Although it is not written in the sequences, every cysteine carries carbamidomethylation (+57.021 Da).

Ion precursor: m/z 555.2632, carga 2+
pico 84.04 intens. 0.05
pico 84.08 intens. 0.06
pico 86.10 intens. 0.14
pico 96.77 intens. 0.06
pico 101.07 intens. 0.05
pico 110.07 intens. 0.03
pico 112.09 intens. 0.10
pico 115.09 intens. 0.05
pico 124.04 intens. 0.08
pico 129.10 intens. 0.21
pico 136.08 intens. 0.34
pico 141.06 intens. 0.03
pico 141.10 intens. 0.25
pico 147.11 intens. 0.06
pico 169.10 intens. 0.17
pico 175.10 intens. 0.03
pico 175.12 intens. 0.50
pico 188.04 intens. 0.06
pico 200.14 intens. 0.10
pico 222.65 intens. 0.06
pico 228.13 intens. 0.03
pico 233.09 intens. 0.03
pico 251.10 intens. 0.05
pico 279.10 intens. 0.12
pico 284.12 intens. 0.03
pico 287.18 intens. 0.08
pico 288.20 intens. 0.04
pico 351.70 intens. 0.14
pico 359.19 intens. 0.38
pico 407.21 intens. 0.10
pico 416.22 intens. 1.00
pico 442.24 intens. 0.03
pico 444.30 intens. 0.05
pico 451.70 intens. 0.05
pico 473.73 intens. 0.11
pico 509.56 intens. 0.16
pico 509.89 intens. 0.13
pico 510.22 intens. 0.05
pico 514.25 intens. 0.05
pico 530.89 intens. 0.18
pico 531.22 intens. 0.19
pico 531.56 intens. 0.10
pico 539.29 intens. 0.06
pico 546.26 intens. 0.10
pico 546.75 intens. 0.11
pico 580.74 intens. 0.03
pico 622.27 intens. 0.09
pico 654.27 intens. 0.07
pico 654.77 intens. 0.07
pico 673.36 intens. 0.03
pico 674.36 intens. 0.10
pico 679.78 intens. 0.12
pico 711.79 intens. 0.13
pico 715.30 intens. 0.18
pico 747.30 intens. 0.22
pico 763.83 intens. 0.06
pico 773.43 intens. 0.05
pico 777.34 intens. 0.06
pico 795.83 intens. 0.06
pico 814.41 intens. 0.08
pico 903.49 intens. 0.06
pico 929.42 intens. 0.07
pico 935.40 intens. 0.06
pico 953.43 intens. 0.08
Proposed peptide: YDEEELRR
How sure: very strong, 99%
Lower-ranked matches: n/a
Precursor mass error: -2.8 ppm; Explained intensity: 43%; Observed mass: 1108.512 Da
Fragment ions:
  175.12 y1
  444.30 y3
  287.18 y4^2+
  351.70 y5^2+
  416.22 y6^2+
  473.73 y7^2+
  279.10 b2
  935.40 b7
  814.41 y6-17
  407.21 y6-18^2+
  929.42 y7-17
  251.10 a2
  546.26 parent-18^2+
  546.75 parent-17^2+
  84.04 imm. E-18
  86.10 imm. L/I
  112.09 imm. R-17
  136.08 imm. Y

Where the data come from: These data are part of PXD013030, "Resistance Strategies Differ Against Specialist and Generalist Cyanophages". Conditions of this sample: organism: Synechococcus; treatment: cyanophage infection. Digest: trypsin. The measurements used Q Exactive as the mass spectrometer and HCD for fragmentation.